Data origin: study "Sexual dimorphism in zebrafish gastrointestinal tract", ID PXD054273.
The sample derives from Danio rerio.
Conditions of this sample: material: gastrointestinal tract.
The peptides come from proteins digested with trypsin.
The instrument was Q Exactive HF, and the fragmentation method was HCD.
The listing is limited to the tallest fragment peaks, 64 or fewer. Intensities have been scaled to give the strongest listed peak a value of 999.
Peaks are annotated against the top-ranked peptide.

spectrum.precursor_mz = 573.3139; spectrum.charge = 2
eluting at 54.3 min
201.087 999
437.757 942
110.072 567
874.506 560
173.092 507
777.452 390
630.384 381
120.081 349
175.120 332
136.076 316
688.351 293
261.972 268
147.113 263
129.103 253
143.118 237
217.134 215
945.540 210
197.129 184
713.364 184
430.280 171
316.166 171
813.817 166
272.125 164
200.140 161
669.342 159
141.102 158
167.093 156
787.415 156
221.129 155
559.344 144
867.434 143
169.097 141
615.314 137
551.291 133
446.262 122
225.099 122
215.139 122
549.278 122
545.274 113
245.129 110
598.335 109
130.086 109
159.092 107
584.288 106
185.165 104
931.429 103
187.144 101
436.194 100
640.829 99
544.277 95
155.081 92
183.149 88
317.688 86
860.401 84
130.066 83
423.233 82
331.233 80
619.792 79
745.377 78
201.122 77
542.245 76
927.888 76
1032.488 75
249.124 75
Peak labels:
m/z 147.113: y1 +K
m/z 331.233: y3 +AI
m/z 446.262: y4 +D
m/z 559.344: y5 +I
m/z 630.384: y6 +A
m/z 777.452: y7 +F
m/z 874.506: y8 +P
m/z 437.757: y8^2
m/z 945.540: y9 +A
m/z 201.087: b2 +AE
m/z 272.125: b3 +A
m/z 129.103: y1-H2O
m/z 130.086: y1-NH3
m/z 173.092: a2
m/z 141.102: internal AP-CO
m/z 169.097: internal AP
m/z 217.134: internal PF-CO
m/z 245.129: internal PF
m/z 316.166: internal APF
m/z 544.277: internal PFAID
m/z 615.314: internal PFAIDA
m/z 120.081: Imm-F
Peptide candidates: {"AEAPFAIDAIK": 0.99}
Modified residues: none | Precursor error: +0.4 ppm | Matched intensity: 51% | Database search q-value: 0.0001 | Organism: Danio rerio | Observed mass: 1144.613 Da | Residues whose order the peaks leave open: A1-E2, A9-I10